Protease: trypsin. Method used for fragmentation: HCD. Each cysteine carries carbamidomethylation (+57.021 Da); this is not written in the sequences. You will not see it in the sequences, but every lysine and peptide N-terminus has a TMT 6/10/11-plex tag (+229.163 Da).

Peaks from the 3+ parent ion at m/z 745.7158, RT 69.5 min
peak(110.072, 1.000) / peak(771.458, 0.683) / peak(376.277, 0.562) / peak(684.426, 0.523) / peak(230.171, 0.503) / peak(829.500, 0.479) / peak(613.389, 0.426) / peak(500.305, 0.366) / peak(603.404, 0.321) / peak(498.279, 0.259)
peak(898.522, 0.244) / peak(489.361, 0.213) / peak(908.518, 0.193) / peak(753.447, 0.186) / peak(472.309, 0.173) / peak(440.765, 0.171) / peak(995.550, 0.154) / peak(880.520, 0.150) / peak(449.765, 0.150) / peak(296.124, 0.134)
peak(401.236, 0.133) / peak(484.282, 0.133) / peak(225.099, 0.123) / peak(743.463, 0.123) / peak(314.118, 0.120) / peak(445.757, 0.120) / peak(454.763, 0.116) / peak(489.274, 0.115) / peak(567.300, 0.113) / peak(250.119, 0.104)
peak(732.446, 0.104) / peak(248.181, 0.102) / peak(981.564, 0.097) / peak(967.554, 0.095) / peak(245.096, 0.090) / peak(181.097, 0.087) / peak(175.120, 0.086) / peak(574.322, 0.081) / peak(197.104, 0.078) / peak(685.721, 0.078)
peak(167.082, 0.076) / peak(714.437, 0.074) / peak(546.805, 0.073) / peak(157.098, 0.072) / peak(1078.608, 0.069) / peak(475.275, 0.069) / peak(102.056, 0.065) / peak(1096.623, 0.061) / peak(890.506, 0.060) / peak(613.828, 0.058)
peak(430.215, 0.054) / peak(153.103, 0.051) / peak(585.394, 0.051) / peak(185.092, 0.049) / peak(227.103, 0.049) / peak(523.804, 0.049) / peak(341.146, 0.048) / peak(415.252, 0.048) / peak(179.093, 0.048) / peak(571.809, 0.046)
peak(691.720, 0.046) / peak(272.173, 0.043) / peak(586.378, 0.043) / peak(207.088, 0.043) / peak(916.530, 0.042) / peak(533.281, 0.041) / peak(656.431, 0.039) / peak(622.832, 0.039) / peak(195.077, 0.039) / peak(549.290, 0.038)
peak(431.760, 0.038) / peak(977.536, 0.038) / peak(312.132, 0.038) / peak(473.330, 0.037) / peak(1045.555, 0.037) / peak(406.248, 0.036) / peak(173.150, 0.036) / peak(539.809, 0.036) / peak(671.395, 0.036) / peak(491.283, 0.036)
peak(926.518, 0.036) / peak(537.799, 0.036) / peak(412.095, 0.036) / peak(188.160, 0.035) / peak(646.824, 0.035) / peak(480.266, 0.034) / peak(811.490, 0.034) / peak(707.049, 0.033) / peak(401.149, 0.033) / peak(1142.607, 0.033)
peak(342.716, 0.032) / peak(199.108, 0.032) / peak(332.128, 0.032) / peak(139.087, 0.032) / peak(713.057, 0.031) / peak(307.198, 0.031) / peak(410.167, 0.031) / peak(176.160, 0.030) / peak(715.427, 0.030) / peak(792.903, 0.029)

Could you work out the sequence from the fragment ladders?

Precursor neutral mass is 2234.126 Da (m/z 745.7158, charge state 3+).

The y series is read from the C-terminus and starts from water plus a proton (19.018):
y1 376.277: +357.259 = K(+229.16)
y2 489.361: +113.084 = L/I
y3 603.404: +114.043 = N
y4 732.446: +129.042 = E
y5 829.500: +97.054 = P
From the final y ion to the full peptide (MH+): 1405.63 = an open gap

From a start of one proton (1.007), the b ions read from the N-terminal end:
b2 401.236: +400.229 = a gap that may be G + N, after taking off the terminal +229.16 (this step gives no order)
b3 500.305: +99.069 = V
b4 613.389: +113.084 = L/I
b5 684.426: +71.037 = A
b6 771.458: +87.032 = S
b7 908.518: +137.060 = H
b8 995.550: +87.032 = S

Between the cleavages of b 995.550 and y 829.500, by the precursor mass: 411.09 = an open gap

Partial sequence: (400.229 Da)VLASHS(411.09 Da)PENLK. Any L could be I.

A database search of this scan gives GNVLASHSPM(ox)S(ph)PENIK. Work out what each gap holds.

(tmt)-GN accounts for the 400.229 gap (calc. 400.227).
PM(ox)S(ph) accounts for the 411.09 gap (calc. 411.087).
The peptide's calculated mass is 2234.117 Da.

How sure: 99%
Fragment annotation: 102.056 [immonium E], 110.072 [immonium H], 157.098 [SP-28 internal], 167.082 [SP-18 internal], 185.092 [SP internal], 197.104 [SH-28 internal], 199.108 [PE-28 internal], 207.088 [SH-18 internal], 225.099 [SH internal], 227.103 [PE internal], 230.171 [tag ion], 245.096 [PM(ox) internal], 312.132 [SHS internal], 314.118 [SPM(ox)-18 internal], 332.128 [SPM(ox) internal], 341.146 [PEN internal], 376.277 [y1], 401.236 [b2], 406.248 [y5-18(2+)], 412.095 [PM(ox)S(ph) internal], 415.252 [y5(2+)], 445.757 [b7-18(2+)], 449.765 [y6-98(2+)], 454.763 [b7(2+)], 472.309 [a3], 489.274 [b8-18(2+)], 489.361 [y2], 498.279 [b8(2+)], 500.305 [b3], 537.799 [b9-18(2+)], 546.805 [b9(2+)], 571.809 [y8-98(2+)], 585.394 [y3-18], 586.378 [y3-17], 603.404 [y3], 613.389 [b4], 656.431 [a5], 684.426 [b5], 713.057 [prec-98(3+)], 714.437 [y4-18], 715.427 [y4-17], 732.446 [y4], 743.463 [a6], 753.447 [b6-18], 771.458 [b6], 811.490 [y5-18], 829.500 [y5], 880.520 [a7], 890.506 [b7-18], 898.522 [y6-98], 908.518 [b7], 967.554 [a8], 977.536 [b8-18], 995.550 [b8], 1045.555 [y7-98], 1142.607 [y8-98]